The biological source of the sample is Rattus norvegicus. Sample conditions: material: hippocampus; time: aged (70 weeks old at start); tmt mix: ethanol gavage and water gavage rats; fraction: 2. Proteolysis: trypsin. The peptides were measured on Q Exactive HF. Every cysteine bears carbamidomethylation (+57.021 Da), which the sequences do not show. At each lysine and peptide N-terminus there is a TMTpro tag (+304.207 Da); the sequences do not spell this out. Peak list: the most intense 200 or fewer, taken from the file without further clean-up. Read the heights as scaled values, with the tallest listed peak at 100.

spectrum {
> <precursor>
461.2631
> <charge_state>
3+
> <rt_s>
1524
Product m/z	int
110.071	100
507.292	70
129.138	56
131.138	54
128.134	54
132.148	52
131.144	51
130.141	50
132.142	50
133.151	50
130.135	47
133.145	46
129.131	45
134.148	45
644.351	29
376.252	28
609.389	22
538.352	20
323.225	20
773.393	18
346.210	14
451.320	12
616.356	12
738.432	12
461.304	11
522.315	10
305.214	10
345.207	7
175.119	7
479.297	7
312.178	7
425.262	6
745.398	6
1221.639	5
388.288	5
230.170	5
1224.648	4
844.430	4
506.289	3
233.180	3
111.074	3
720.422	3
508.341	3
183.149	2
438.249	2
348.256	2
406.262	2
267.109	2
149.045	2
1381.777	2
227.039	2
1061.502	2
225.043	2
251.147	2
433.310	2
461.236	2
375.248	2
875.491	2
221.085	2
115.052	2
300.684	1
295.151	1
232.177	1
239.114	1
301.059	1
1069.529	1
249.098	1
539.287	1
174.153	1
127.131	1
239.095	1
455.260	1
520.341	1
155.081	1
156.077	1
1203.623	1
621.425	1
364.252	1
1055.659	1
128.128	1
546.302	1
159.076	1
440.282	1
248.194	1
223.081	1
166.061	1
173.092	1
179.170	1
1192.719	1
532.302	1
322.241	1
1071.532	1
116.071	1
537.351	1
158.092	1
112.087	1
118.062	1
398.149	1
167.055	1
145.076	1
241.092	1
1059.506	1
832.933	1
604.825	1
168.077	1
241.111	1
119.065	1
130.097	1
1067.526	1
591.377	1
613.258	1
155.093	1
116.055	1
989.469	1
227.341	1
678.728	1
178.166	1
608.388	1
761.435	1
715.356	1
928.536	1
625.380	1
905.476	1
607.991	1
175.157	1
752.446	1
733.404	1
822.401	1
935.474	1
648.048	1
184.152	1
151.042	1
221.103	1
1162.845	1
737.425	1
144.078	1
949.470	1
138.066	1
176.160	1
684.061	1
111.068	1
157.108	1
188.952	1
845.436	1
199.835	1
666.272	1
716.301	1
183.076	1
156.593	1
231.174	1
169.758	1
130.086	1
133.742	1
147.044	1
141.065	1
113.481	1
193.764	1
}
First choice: AMHEASK (confident, 99%)
Molecular formula: C47[13C]14H102N12[15N]4O17S
Precursor mass error: -0.4 ppm
Explained intensity: 83%
Bond coverage: 6 of 6
Protein's organism: Rattus norvegicus
Observed mass: 1380.767 Da
Order not shown by the fragments: none
Ions assigned: 110.071 H immonium; 111.074 H immonium iso1; 127.131 reporter ion; 128.128 reporter ion; 128.134 reporter ion; 129.131 reporter ion; 129.138 reporter ion; 130.135 reporter ion; 130.141 reporter ion; 131.138 reporter ion; 131.144 reporter ion; 132.142 reporter ion; 132.148 reporter ion; 133.145 reporter ion; 133.151 reporter ion; 134.148 reporter ion; 141.065 int. AS-18; 159.076 int. AS; 239.114 int. HE-28; 249.098 int. HE-18; 267.109 int. HE; 305.214 whole tag; 348.256 a1; 376.252 b1; 398.149 int. MHE; 433.310 y1-18; 438.249 y5^2; 451.320 y1; 455.260 precursor-18^3; 479.297 a2; 507.292 b2; 520.341 y2-18; 538.352 y2; 591.377 y3-18; 609.389 y3; 616.356 a3; 644.351 b3; 720.422 y4-18; 738.432 y4; 745.398 a4; 773.393 b4; 844.430 b5; 845.436 b5 iso1; 875.491 y5; 1381.777 precursor